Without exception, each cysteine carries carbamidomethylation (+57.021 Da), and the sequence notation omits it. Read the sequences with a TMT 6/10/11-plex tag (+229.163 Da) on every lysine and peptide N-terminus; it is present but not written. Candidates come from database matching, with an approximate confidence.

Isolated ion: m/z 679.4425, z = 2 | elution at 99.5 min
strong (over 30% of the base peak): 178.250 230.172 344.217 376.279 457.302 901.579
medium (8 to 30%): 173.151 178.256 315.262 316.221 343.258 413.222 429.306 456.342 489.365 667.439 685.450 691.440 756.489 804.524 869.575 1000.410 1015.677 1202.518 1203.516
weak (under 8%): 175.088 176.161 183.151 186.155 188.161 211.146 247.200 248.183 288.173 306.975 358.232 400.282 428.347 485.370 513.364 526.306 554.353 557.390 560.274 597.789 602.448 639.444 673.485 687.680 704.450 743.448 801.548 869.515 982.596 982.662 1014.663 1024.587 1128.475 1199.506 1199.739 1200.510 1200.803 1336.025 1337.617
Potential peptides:
1. NIPIW(ox)IK | fairly high
Mods: oxidation on W5; Elemental formula: C60[13C]8H110N12[15N]2O14; Mass error: +12.5 ppm; Cleavages seen: 6 of 6; From protein: Aspartokinase (Dhaf_3659, B8FQY9); Location: 228-234; Species: Desulfitobacterium hafniense
Peak labels: internal IP-CO = 183.151; internal IP = 211.146; whole tag = 230.172; a1 = 316.221; b1 = 344.217; y1 = 376.279; internal PIW(ox) = 413.222; a2 = 429.306; b2 = 457.302; y2 = 489.365; internal IPIW(ox) = 526.306; b3 = 554.353; a4 = 639.444; b4 = 667.439; y3 = 691.440; y4 = 804.524; b5 = 869.515; y5 = 901.579; b6 = 982.596; y6 = 1014.663

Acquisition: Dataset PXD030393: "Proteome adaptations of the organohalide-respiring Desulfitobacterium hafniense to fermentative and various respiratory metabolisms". Species: Desulfitobacterium hafniense DCB-2. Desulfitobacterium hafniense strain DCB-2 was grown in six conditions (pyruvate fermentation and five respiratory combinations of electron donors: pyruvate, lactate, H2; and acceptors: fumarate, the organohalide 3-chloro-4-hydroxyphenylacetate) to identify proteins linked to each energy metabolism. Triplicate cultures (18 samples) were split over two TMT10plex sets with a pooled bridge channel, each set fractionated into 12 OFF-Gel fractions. Conditions of this sample: strain: DCB-2; material: cells; extract: OFF-Gel peptide fraction; fraction: 12. Proteins were digested with trypsin. The peptide ions were fragmented by HCD; the mass spectrometer was Orbitrap Fusion Lumos.